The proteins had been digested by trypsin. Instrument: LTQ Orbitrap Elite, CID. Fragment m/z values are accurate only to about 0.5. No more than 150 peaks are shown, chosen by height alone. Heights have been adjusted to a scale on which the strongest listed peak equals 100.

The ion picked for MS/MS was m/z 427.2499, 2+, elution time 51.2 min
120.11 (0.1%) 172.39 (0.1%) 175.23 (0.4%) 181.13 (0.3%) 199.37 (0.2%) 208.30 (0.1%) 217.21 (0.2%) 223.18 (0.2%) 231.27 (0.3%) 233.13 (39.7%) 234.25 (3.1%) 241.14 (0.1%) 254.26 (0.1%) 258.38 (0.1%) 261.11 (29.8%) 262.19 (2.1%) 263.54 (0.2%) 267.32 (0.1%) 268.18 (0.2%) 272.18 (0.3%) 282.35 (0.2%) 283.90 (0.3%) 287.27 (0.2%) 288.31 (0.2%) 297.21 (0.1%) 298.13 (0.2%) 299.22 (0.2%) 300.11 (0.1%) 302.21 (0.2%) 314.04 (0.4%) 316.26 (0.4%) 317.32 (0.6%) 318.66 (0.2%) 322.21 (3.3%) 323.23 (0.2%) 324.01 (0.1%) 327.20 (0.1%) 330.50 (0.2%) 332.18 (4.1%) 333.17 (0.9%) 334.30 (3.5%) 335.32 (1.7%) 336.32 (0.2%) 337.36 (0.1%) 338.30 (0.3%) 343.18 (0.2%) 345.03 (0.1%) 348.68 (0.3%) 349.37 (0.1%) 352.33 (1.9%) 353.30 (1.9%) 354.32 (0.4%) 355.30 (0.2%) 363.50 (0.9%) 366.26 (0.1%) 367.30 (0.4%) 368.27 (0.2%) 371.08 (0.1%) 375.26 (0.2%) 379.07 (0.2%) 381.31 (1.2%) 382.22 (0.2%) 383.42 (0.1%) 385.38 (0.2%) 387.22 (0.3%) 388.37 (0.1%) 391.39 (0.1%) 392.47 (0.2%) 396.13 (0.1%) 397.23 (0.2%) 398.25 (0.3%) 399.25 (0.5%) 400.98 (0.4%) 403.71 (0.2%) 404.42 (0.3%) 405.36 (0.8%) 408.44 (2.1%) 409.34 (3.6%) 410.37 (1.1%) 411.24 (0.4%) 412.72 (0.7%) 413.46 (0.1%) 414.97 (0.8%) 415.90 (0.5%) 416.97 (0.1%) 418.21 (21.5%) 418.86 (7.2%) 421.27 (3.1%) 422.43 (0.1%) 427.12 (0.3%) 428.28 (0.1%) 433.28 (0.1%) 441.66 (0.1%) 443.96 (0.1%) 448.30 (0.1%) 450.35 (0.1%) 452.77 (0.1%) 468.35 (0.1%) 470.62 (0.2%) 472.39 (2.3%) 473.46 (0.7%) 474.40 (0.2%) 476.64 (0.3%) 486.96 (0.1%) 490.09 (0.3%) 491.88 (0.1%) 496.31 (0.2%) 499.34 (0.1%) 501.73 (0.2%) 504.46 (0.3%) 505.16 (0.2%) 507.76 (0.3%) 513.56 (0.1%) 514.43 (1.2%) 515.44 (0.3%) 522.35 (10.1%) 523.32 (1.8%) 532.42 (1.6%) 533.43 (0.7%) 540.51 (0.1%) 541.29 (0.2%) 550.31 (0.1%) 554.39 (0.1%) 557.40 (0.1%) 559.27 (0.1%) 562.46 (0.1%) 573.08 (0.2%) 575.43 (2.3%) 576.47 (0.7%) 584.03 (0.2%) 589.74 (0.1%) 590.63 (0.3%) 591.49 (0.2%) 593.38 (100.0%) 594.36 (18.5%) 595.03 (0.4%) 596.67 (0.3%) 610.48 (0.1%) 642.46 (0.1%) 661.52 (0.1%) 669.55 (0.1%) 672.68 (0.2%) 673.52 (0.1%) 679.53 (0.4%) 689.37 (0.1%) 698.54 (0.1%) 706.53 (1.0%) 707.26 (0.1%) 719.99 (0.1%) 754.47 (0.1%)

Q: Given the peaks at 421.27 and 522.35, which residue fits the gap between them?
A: Observed difference: 101.08. Matching residue: threonine (T). Residue mass: 101.05.

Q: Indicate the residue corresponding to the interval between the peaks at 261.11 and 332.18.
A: That is a gap of 71.07, so it matches alanine (A) (residue mass 71.04).

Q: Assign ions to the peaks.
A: y2 322.21; y3 421.27; y4 522.35; y5 593.38; b2 261.11; b3 332.18; y5-H2O 575.43; a2 233.13; precursor-H2O^2 418.21; y3 13C 422.43; y4 13C 523.32; y5-H2O 13C 576.47; y5 13C 594.36

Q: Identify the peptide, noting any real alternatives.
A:
1. FIATVFR, probability 99%

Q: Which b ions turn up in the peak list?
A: b2 and b3.

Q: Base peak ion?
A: It is y5 at m/z 593.38: the last 5 residues (ATVFR), charge 1+.

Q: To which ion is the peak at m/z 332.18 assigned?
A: m/z 332.18 = b3; the first 3 residues (FIA), charge 1+.